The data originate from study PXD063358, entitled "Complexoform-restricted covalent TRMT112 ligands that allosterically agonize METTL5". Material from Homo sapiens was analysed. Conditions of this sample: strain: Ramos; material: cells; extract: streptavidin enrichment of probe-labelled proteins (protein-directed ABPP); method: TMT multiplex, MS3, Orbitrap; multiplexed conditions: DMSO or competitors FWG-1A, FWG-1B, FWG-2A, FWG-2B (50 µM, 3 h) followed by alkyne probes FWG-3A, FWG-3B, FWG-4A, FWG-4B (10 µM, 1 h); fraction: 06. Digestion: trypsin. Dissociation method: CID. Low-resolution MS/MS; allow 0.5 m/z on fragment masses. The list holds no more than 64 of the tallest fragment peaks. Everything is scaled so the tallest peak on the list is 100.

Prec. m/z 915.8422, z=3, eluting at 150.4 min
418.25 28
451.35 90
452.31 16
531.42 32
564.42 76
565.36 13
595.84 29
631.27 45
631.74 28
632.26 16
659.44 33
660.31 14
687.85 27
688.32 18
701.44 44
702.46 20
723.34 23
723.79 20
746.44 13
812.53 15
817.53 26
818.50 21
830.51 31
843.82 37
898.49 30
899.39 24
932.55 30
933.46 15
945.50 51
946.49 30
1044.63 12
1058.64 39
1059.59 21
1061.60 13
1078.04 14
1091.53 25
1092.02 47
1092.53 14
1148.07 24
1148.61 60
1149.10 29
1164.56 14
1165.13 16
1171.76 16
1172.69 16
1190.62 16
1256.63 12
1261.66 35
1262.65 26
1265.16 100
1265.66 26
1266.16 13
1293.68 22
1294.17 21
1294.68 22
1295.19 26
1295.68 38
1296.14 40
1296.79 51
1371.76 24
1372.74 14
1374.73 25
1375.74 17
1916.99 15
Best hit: [+304.2071]-LLQSADEEAIAELLDEHLK[+304.2071], 0.99
Mods: a TMTpro tag on the N-terminus and a TMTpro tag on K19; Calculated mass: 2744.5093 Da; Precursor mass error: -1.7 ppm; Intensity explained: 59%; Bonds covered: 18 of 18; From protein: Peptide chain release factor 1, mitochondrial (MTRF1, O75570); Residues: 424-442; Observed mass: 2744.505 Da; Residues the ladder does not order: none
Fragment matches: {"y1 +K[+304.2071]": 451.35, "y2 +L": 564.42, "y3 +H": 701.44, "y4 +E": 830.51, "y5 +D": 945.50, "y6 +L": 1058.64, "y7 +L": 1171.76, "y9 +AE": 1371.76, "y18++": 1164.56, "b1 +[+304.2071]-L": 418.25, "b2 +L": 531.42, "b3 +Q": 659.44, "b4 +S": 746.44, "b5 +A": 817.53, "b6 +D": 932.55, "b7 +E": 1061.60, "b8 +E": 1190.62, "b8++": 595.84, "b9 +A": 1261.66, "b9++": 631.27, "b10 +I": 1374.73, "b10++": 687.85, "b11++ +A": 723.34, "b17++": 1092.02, "b18++ +L": 1148.07, "y4-H2O": 812.53, "y13-H2O++": 898.49, "y1 isotope": 452.31, "y2 isotope": 565.36, "b3 isotope": 660.31, "y3 isotope": 702.46, "b6 isotope": 933.46, "y5 isotope": 946.49, "y6 isotope": 1059.59, "b9 isotope": 1262.65, "y9 isotope": 1372.74, "b10 isotope": 1375.74}